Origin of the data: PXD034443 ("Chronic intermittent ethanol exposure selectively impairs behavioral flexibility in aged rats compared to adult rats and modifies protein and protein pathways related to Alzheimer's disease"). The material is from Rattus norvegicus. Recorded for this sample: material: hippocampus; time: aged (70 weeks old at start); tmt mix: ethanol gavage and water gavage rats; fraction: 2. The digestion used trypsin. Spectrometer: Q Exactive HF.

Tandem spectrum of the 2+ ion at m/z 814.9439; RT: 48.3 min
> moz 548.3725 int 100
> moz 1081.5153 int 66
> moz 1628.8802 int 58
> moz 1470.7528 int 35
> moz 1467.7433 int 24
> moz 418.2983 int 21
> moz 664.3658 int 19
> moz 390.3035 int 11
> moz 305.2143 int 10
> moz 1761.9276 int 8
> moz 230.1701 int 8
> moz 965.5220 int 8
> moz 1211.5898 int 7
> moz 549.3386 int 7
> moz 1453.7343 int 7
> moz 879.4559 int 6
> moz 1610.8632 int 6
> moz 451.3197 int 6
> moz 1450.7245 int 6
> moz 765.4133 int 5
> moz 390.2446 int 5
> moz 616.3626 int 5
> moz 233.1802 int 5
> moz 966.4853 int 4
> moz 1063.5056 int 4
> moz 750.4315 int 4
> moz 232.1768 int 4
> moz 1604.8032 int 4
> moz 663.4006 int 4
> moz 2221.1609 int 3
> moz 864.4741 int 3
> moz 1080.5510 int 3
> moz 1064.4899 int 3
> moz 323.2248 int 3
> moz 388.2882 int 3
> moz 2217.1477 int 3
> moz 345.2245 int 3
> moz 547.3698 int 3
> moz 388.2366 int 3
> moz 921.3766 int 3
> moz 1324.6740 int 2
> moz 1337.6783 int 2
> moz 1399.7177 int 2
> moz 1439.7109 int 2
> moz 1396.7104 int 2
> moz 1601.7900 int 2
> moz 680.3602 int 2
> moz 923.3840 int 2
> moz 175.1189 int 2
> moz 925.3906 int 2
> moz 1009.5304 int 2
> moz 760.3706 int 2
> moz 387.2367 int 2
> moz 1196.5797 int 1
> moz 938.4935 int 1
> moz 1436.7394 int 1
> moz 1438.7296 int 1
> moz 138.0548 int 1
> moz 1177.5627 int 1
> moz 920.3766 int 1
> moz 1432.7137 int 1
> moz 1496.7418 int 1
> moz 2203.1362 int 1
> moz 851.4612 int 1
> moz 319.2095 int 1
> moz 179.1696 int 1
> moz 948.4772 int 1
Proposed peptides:
  [TMTpro]-IMDTNSDPK[TMTpro] - 0.99
Intensity explained: 67% | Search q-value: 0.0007 | Taxon: Rattus norvegicus | Measured neutral mass: 1627.873 Da | Order not shown by the fragments: none
Fragment assignments:
451.3197,y_1
548.3725,y_2
663.4006,y_3
750.4315,y_4
864.4741,y_5
965.5220,y_6
1080.5510,y_7
1211.5898,y_8
418.2983,b_1
549.3386,b_2
664.3658,b_3
765.4133,b_4
879.4559,b_5
966.4853,b_6
1081.5153,b_7
948.4772,b_6-H2O
1063.5056,b_7-H2O
1064.4899,b_7-NH3
390.3035,a_1
851.4612,a_5
938.4935,a_6
1628.8802,p
305.2143,intact tag